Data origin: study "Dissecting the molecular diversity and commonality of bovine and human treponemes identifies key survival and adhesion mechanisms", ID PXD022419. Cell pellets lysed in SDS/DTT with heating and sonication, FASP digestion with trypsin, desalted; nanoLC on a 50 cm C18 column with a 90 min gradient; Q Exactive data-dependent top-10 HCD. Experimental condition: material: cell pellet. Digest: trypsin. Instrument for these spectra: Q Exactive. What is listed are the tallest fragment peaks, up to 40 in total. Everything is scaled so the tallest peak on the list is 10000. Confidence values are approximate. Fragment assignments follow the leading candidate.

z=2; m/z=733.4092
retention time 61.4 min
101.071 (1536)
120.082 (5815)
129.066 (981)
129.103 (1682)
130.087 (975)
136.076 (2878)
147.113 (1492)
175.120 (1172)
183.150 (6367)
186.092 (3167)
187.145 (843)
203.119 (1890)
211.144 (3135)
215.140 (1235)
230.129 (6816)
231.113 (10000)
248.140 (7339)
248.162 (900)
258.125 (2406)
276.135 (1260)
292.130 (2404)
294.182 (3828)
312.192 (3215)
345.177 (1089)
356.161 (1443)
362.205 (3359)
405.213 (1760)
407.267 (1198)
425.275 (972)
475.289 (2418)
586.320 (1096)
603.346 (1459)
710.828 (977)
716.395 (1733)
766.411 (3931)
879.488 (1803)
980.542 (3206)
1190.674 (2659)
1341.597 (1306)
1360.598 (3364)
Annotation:
- 101.071: a1
- 120.082: imm F
- 129.103: y1-H2O
- 130.087: y1-NH3
- 136.076: imm Y
- 147.113: y1
- 183.150: int PL-CO
- 187.145: int LT-CO
- 211.144: int PL
- 215.140: int LT
- 248.140: a2
- 248.162: y2
- 258.125: b2-H2O
- 276.135: b2
- 292.130: int YQ
- 294.182: int PLT-H2O
- 312.192: int PLT
- 345.177: y3-NH3
- 356.161: b3-NH3
- 362.205: y3
- 405.213: int LYQ
- 425.275: int PLTL
- 475.289: y4
- 586.320: y5-NH3
- 603.346: y5
- 716.395: int PLTLYQ
- 766.411: y6
- 879.488: y7
- 980.542: y8
- 1190.674: y10
Match: QFPLTLYQINTK (0.99)
Elemental formula: C69H108N16O19
Monoisotopic mass: 1464.7977 Da
Error: +4.2 ppm
Explained intensity: 71%
Protein: Proline--tRNA ligase (proS, A0A0B7H3D2)
Neutral mass: 1464.804 Da
Residues the ladder does not order: Q1-F2, P3-L4